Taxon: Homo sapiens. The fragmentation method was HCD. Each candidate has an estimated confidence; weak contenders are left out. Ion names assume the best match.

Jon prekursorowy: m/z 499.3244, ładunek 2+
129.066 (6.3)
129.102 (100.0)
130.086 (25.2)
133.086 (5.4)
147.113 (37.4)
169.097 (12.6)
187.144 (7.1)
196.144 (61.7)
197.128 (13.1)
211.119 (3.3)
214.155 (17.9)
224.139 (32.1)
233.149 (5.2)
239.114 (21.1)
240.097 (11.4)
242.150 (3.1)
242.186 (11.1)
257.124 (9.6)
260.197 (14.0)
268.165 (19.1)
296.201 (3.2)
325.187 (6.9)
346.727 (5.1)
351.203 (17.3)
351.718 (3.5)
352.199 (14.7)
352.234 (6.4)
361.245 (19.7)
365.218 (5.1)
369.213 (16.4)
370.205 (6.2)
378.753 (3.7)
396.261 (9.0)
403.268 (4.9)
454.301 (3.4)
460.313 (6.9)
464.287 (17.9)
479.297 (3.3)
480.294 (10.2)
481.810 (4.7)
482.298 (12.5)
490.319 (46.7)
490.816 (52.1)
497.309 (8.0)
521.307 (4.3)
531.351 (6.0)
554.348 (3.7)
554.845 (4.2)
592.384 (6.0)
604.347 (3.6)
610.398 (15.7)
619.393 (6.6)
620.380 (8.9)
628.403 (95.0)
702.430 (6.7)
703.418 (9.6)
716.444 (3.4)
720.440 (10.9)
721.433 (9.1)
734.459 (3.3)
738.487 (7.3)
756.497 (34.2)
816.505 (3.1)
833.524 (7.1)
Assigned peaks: 147.113 -> y1 | 260.197 -> y2 | 361.245 -> y3 | 460.313 -> y4 | 531.351 -> y5 | 628.403 -> y6 | 756.497 -> y7 | 378.753 -> y7^2 | 242.150 -> b2 | 129.102 -> y1-H2O | 130.086 -> y1-NH3 | 242.186 -> y2-H2O | 610.398 -> y6-H2O | 738.487 -> y7-H2O | 224.139 -> b2-H2O | 352.234 -> b3-H2O | 521.307 -> b5-NH3 | 619.393 -> b6-H2O | 620.380 -> b6-NH3 | 720.440 -> b7-H2O | 833.524 -> b8-H2O | 214.155 -> a2 | 490.319 -> parent-H2O^2 | 490.816 -> parent-NH3^2 | 169.097 -> internal PA | 268.165 -> internal PAV | 369.213 -> internal PAVT | 396.261 -> internal KPAV | 482.298 -> internal PAVTI
Leading candidate: QIKPAVTIK (0.99)
PTMs: none
Formula: C46H84N12O12
Calculated monoisotopic mass: 996.6332 Da
Mass error: +1.1 ppm
Intensity explained: 67%
Bonds covered: 7 of 8
Protein match: COMM domain-containing protein 2 (COMMD2, Q86X83)
Organism: Homo sapiens
Residues the ladder does not order: Q1-I2